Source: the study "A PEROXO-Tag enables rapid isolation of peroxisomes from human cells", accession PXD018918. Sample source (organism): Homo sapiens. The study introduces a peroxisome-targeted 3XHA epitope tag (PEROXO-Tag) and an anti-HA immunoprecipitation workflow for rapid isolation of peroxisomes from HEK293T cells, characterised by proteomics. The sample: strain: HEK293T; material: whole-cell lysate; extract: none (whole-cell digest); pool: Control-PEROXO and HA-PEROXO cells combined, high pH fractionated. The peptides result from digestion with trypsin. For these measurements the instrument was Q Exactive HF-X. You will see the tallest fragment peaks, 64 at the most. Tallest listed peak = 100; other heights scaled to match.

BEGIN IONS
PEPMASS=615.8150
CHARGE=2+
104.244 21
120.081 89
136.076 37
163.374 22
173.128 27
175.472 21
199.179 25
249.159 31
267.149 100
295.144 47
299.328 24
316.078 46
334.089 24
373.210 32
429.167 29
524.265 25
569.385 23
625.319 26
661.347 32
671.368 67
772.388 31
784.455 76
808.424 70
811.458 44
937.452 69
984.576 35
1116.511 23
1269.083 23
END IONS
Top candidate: C(mmts)PSILGGLAPEK
ID confidence: 0.90
Could also be: none
Error: +0.5 ppm | Matched intensity: 34% | Cleavages seen: 5 of 11 | From protein: CCR4-NOT transcription complex subunit 1 (CNOT1, A5YKK6)
Fragment assignments:
- y(3), 373.210
- y(7), 671.368
- y(8), 784.455
- y(10), 984.576
- b(3), 334.089
- b(3)-H2O, 316.078
- b(4)-H2O, 429.167
- b(10)-H2O, 937.452